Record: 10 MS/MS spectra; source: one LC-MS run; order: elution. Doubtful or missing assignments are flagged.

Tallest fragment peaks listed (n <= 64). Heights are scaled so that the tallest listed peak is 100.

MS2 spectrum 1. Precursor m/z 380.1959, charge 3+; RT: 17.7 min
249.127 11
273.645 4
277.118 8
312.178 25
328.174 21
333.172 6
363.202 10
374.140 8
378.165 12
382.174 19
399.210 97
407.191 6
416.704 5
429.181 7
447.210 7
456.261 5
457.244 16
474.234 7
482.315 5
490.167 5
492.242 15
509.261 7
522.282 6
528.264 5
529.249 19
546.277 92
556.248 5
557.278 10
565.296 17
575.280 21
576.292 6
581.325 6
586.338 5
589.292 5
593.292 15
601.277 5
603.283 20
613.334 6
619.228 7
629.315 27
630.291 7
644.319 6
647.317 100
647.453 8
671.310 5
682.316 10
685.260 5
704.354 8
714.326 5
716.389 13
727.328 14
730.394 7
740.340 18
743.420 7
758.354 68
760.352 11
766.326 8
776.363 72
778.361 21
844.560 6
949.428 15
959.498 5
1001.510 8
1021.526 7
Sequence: KSFETFSHR
Confidence: almost certain
Modified residues: none | Species: Homo sapiens
Ions assigned: 273.645 is y4^2 | 277.118 is internal FE | 312.178 is y2 | 363.202 is b3 | 378.165 is internal FET | 399.210 is y3 | 474.234 is b4-18 | 492.242 is b4 | 528.264 is y4-18 | 529.249 is y4-17 | 546.277 is y4 | 565.296 is a5 | 575.280 is b5-18 | 593.292 is b5 | 629.315 is y5-18 | 630.291 is y5-17 | 647.317 is y5 | 758.354 is y6-18 | 776.363 is y6

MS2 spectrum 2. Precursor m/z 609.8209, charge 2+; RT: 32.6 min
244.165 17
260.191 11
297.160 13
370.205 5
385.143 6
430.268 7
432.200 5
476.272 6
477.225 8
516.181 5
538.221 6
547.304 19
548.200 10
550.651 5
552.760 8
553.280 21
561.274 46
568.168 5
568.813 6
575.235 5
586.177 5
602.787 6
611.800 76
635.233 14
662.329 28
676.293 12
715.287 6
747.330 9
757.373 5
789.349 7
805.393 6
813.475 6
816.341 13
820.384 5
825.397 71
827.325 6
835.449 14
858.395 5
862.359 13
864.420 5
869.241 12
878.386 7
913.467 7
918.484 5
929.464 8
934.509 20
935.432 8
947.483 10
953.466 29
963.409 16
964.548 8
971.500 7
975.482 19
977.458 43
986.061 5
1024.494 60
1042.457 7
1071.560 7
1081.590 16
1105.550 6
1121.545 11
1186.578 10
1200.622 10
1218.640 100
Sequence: IKGDM[Oxidation]DISVPK
Confidence: almost certain
Modified residues: oxidation on M5 | Species: Homo sapiens
Ions assigned: 244.165 is y2 | 430.268 is y4 | 553.280 is y10^2 | 561.274 is b5 | 676.293 is b6 | 858.395 is b8-18 | 947.483 is a9 | 975.482 is b9 | 977.458 is y9 | 1105.550 is y10 | 1218.640 is prec

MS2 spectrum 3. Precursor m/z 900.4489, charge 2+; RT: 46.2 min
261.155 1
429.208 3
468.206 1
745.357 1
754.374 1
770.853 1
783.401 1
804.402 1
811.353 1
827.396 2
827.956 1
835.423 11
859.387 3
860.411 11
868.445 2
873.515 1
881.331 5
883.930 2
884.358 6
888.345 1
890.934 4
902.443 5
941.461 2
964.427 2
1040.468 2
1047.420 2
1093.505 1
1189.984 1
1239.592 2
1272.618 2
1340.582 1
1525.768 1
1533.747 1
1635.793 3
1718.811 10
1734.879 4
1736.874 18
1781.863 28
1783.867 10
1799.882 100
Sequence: QTM[Oxidation]LSHYRPFYVNK
Confidence: about even
Ions assigned: 261.155 is y2 | 827.396 is b13^2 | 859.387 is b7-18 | 868.445 is prec-64^2 | 1635.793 is b13-18 | 1799.882 is prec

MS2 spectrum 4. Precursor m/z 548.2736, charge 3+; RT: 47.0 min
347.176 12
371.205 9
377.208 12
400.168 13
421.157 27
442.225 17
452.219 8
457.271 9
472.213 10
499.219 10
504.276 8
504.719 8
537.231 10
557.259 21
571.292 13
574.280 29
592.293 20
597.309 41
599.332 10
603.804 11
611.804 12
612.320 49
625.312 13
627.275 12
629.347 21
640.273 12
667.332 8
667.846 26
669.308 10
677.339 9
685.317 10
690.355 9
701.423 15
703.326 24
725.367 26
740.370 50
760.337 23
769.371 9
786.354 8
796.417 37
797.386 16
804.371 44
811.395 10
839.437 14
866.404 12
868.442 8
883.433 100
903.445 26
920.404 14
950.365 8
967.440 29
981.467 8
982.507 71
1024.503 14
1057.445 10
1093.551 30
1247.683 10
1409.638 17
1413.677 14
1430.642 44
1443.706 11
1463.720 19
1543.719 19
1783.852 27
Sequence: LTGAIM[Oxidation]HYGNM[Oxidation]KFK
Confidence: about even
Ions assigned: 452.219 is b8^2 | 740.370 is b7 | 839.437 is y7-64 | 903.445 is b8
Probably mixed in: YQELQVSAQLHGDR/3 at m/z 548.61, with 597.309 is y5 | 725.367 is y6 | 883.433 is y8 | 982.507 is y9

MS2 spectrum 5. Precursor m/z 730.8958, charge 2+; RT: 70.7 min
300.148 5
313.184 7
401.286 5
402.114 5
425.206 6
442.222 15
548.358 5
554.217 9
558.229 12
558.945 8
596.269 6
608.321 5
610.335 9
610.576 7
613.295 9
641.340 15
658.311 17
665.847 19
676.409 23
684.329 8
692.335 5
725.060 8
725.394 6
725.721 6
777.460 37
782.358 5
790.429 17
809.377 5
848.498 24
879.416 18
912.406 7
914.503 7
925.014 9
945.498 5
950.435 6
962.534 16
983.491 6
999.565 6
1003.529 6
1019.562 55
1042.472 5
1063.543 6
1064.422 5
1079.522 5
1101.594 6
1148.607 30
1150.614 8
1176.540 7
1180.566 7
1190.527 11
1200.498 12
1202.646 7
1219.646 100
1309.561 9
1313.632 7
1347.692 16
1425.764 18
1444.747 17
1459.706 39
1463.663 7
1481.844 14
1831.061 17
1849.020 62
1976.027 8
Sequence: LQAEGNATGAFLIR
Confidence: almost certain
Modified residues: none | Species: Homo sapiens
Ions assigned: 313.184 is b3 | 401.286 is y3 | 425.206 is b4-17 | 442.222 is b4 | 548.358 is y4 | 596.269 is b6-17 | 610.335 is y12^2 | 613.295 is b6 | 665.847 is y13-17^2 | 676.409 is y6 | 684.329 is b7 | 777.460 is y7 | 848.498 is y8 | 945.498 is y9-17 | 962.534 is y9 | 1019.562 is y10 | 1148.607 is y11 | 1219.646 is y12 | 1347.692 is y13

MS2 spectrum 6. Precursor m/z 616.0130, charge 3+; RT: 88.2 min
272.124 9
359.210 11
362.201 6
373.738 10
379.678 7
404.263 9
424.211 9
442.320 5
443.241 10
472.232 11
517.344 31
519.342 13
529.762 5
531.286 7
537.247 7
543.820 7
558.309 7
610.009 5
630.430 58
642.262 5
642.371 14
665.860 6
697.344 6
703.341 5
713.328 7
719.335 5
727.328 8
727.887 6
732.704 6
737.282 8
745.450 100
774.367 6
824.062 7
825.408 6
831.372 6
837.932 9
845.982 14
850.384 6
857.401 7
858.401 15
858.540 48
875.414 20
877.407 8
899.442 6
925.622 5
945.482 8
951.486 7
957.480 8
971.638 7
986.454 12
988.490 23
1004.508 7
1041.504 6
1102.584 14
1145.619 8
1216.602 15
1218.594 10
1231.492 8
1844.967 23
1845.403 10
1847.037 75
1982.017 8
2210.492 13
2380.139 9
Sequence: RLM[Oxidation]PVDM[Oxidation]ILISLGISR
Confidence: about even
Ions assigned: 610.009 is prec-18^3 | 727.887 is b13-17^2 | 745.450 is y7 | 857.401 is b7-18 | 858.401 is b7-17 | 858.540 is y8 | 875.414 is b7 | 971.638 is y9 | 988.490 is b8

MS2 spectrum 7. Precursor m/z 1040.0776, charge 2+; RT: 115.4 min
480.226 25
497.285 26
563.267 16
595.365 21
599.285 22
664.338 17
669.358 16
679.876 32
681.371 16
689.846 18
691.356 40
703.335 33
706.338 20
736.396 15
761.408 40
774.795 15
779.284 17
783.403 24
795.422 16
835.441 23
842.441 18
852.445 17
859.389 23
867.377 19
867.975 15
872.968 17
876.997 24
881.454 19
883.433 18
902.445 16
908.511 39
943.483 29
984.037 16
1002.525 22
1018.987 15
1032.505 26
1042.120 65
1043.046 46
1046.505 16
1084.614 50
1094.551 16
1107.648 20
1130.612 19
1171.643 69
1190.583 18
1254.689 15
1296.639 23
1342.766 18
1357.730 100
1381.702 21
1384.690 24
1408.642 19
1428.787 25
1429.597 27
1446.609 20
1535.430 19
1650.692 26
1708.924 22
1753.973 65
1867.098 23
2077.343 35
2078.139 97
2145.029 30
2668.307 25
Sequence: VINPAVGSGLSPLLPLAM[Oxidation]SAR
Confidence: highly likely
Modified residues: oxidation on M18 | Species: Homo sapiens
Ions assigned: 480.226 is y4 | 664.338 is y6 | 761.408 is y7 | 795.422 is b9 | 867.975 is y18-18^2 | 876.997 is y18^2 | 908.511 is b10 | 1084.614 is y10 | 1107.648 is y11-64 | 1171.643 is y11 | 1428.787 is y14

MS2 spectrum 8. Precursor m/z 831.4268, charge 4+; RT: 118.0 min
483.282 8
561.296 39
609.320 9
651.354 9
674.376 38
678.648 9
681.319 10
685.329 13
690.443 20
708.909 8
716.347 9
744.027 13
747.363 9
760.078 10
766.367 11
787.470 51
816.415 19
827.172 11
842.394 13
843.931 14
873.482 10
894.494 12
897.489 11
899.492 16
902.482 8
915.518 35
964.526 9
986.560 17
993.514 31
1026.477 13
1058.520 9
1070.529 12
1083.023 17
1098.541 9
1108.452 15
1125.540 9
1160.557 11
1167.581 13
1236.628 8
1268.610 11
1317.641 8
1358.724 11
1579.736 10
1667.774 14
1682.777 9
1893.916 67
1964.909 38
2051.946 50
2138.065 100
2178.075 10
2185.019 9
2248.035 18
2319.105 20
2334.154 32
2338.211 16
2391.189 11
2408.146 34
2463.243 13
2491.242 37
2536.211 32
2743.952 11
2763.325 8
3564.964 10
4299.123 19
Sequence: DSFAQQLHQEAERQPGAASLTAAQLLDTLGR
Confidence: highly likely
Modified residues: none | Species: Homo sapiens
Ions assigned: 561.296 is y5 | 674.376 is y6 | 787.470 is y7 | 827.172 is prec-17^4 | 915.518 is y8 | 986.560 is y9 | 1026.477 is b19^2 | 1083.023 is b20^2 | 1160.557 is b22-17^2 | 1268.610 is b24^2 | 1964.909 is b18 | 2051.946 is b19 | 2248.035 is b21-18 | 2319.105 is b22-18 | 2408.146 is b23 | 2536.211 is b24

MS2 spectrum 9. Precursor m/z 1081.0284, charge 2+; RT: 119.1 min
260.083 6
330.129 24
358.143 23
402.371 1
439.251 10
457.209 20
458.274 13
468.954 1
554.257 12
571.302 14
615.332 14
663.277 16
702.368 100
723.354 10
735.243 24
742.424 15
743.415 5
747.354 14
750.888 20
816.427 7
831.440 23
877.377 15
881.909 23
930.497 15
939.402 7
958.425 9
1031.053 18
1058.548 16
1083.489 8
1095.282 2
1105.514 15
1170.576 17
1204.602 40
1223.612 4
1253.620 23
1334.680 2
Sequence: [Gln->pyro-Glu]-QM[Oxidation]VVLEEEFQNISPEELK
Confidence: highly likely
Modified residues: cyclisation to pyroglutamate on the N-terminus and oxidation on M2 | Species: Homo sapiens
Ions assigned: 358.143 is b3 | 457.209 is b4 | 615.332 is y5 | 702.368 is y6 | 723.354 is y12-17^2 | 939.402 is b8-18 | 1204.602 is y10

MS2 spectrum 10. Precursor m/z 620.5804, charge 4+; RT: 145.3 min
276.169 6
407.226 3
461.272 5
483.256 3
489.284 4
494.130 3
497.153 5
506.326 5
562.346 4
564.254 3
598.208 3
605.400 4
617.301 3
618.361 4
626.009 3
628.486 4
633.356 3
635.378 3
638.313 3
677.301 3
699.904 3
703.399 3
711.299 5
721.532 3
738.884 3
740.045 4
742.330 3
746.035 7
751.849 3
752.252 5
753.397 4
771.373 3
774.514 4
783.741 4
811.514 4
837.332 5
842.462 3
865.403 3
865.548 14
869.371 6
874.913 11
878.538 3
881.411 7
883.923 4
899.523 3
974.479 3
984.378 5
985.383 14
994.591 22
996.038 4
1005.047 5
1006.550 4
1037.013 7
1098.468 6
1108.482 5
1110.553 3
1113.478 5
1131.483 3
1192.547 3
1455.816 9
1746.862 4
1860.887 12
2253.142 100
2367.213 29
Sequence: LLDEDHTGTVEFKEFLVLVFK
Confidence: highly likely
Modified residues: none | Species: Homo sapiens
Ions assigned: 276.169 is y2-18 | 489.284 is y8-17^2 | 506.326 is y4 | 605.400 is y5 | 635.378 is y10^2 | 699.904 is y11^2 | 865.548 is y7 | 881.411 is b8 | 994.591 is y8 | 996.038 is y17-18^2 | 1005.047 is y17^2 | 1192.547 is b11-18 | 2253.142 is y19

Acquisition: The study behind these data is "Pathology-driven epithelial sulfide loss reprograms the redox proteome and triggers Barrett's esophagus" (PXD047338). Origin (species): Homo sapiens. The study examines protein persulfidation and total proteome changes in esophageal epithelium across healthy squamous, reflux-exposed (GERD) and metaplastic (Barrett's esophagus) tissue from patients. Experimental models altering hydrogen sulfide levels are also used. Conditions of this sample: material: esophageal biopsy. The proteins were cleaved with trypsin. Acquired on timsTOF Pro 2.